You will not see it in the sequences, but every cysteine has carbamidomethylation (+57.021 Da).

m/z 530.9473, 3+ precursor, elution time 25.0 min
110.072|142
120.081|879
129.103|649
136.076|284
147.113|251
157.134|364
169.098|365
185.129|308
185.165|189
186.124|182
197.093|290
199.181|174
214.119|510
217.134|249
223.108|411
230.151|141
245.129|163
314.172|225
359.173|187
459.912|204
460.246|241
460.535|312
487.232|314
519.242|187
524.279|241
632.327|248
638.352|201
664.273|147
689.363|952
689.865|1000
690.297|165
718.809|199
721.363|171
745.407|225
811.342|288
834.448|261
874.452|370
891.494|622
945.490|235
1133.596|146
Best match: VNPFNQPGVEAYKK, strong
Precursor error: -0.1 ppm; Cleavages seen: 5 of 13; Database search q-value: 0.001; Precursor neutral mass: 1589.820 Da; Cleavage: one end was not made by the enzyme
Annotated peaks:
ion	m/z
y12 2+ iso1	689.865
y12 2+	689.363
imm F	120.081
y1-H2O	129.103
y8	891.494
b2	214.119
int PFNQ	487.232
b2-NH3	197.093
imm Y	136.076
y1	147.113
y11-NH3 2+	632.327
y12 3+ iso1	460.246
y12 3+	459.912
y5	638.352
int NPF	359.173
a2	186.124
y10	1133.596

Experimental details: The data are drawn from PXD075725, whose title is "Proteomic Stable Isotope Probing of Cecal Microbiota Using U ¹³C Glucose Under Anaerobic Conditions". Experimental condition: organism: mouse cecal microbiota; treatment: 100% U-13C glucose labelling; medium: deoxygenated M9 medium with 0.3 g/L sodium thioglycolate; setting: anaerobic incubation. Proteolysis: trypsin. Instrument: Orbitrap Fusion Lumos (fragmentation by HCD).